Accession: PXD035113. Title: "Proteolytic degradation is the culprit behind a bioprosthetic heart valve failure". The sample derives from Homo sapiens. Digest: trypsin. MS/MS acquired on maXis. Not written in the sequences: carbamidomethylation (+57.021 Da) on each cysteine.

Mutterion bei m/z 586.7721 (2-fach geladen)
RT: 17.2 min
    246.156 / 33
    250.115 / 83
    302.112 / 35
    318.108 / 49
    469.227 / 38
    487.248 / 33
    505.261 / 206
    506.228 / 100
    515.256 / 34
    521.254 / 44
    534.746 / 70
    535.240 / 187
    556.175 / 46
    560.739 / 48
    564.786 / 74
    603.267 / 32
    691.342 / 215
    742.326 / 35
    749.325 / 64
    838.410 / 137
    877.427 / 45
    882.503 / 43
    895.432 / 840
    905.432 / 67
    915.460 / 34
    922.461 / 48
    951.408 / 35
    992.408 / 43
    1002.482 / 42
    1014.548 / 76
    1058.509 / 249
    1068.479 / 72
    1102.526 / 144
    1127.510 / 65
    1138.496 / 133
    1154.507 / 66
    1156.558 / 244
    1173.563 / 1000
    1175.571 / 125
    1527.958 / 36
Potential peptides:
1. NYGFWDKDK (confidence 0.99)
PTMs: none
Molecular formula: C55H73N13O16
Precursor error: -0.2 ppm
Intensity explained: 31%
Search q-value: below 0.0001
Protein match: Hyaluronan and proteoglycan link protein 1 (HAPLN1, P10915)
Residues: 237-245
Measured neutral mass: 1171.530 Da
Annotation:
  505.261 y4
  691.342 y5
  838.410 y6
  895.432 y7
  487.248 y4-H2O
  877.427 y7-H2O
  318.108 b3-NH3